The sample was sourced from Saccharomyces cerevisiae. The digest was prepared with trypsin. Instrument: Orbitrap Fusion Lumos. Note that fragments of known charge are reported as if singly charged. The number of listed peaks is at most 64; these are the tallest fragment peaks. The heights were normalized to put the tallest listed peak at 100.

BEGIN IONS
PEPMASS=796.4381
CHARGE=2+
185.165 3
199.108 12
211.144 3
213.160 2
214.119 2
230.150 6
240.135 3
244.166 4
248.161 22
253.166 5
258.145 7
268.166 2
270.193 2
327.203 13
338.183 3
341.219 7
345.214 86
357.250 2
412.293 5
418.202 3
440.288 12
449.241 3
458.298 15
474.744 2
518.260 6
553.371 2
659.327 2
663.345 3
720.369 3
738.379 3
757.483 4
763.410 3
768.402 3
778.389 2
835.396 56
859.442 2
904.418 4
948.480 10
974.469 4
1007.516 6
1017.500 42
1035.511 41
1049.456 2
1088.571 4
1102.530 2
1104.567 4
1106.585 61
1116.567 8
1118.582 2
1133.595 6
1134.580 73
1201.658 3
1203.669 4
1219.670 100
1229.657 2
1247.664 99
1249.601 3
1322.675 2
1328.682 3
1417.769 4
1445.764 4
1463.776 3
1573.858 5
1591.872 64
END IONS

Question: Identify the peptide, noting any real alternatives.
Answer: IRETYGDLSVLPTK
Reliability: confident

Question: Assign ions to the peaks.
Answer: VL-CO internal (185.17) | PT internal (199.11) | LP internal (211.14) | VL internal (213.16) | y2-H2O (230.15) | y2 (248.16) | b2-NH3 (253.17) | b2 (270.19) | y3-H2O (327.20) | y3 (345.21) | b7(2+) (418.20) | y4-H2O (440.29) | y4 (458.30) | b8(2+) (474.74) | b9(2+) (518.26) | b5 (663.35) | b6 (720.37) | y7 (757.48) | b7 (835.40) | b8 (948.48) | a9 (1007.52) | b9-H2O (1017.50) | b9 (1035.51) | a10 (1106.59) | b10-H2O (1116.57) | b10 (1134.58) | a11 (1219.67) | b11-H2O (1229.66) | b11 (1247.66) | y12 (1322.68) | a13 (1417.77) | b13 (1445.76) | parent (1591.87)

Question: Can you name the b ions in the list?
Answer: b2, b5, b6, b7, b8, b9, b10, b11 and b13.

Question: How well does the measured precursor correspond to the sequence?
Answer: The deviation from the calculated m/z of 796.4381 is 0.0 ppm.